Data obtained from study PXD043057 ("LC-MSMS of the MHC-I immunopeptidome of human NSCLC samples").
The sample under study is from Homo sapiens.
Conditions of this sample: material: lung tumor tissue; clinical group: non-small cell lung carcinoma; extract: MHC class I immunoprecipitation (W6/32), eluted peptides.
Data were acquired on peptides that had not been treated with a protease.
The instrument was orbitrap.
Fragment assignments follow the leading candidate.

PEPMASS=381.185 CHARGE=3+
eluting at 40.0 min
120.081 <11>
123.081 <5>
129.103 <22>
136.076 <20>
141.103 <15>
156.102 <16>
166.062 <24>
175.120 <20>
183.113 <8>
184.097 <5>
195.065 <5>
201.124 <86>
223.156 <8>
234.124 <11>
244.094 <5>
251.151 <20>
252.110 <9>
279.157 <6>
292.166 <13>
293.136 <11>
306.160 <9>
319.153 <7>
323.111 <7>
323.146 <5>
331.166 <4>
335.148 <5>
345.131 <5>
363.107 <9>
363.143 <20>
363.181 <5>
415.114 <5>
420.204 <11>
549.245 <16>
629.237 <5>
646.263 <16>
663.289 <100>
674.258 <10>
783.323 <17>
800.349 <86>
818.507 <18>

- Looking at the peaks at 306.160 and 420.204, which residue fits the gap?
  The spacing comes out at 114.044. That corresponds to asparagine (N), residue mass 114.043.

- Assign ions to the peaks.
  175.12 [y(1)], 306.16 [y(2)], 420.20 [y(3)], 549.25 [y(4)], 663.29 [y(5)], 800.35 [y(6)], 646.26 [y(5)-NH3], 323.15 [y(5)-H2O^2], 783.32 [y(6)-NH3], 201.12 [a(2)], 223.16 [int(IH-CO)], 244.09 [int(NE)], 251.15 [int(IH)], 252.11 [int(HN)]

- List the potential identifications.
  1. DIIHNENMR (confidence 0.99)